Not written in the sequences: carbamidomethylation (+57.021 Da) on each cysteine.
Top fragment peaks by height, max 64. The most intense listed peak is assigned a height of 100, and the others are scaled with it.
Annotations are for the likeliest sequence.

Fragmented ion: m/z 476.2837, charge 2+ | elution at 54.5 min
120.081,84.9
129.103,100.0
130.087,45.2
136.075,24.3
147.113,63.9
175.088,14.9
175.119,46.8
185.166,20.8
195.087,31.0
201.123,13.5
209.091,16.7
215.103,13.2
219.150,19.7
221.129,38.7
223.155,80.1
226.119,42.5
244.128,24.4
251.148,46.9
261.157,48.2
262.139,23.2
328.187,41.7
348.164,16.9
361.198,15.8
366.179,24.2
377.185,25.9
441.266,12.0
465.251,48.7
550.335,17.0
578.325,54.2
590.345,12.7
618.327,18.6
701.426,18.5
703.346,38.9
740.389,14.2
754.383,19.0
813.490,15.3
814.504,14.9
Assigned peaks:
y(1) +K: 147.113
y(2) +N: 261.157
y(6): 701.426
y(7) +I: 814.504
b(2) +HI: 251.148
b(3) +D: 366.179
b(4) +V: 465.251
b(5) +L: 578.325
y(1)-H2O: 129.103
y(1)-NH3: 130.087
y(2)-NH3: 244.128
b(3)-H2O: 348.164
a(2): 223.155
a(5): 550.335
internal-DV: 215.103
internal-IDV: 328.187
What it could be:
- HIDVLINK (99%)
PTMs: none
Elemental formula: C43H74N12O12
Precursor error: -2.2 ppm
Matched intensity: 54%
Cleavages seen: 7 of 7
Protein's organism: Rattus norvegicus
Measured neutral mass: 950.553 Da

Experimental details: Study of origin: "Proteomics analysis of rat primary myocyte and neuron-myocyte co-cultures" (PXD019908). The biological source of the sample is Rattus norvegicus. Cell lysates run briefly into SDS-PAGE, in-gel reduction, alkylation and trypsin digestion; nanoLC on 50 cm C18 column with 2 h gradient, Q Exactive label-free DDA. Sample details: material: neonatal cardiomyocyte and sympathetic neuron co-culture cells; treatment: co-culture with sympathetic stellate neurons. Digestion protease: trypsin. For these measurements the instrument was Q Exactive.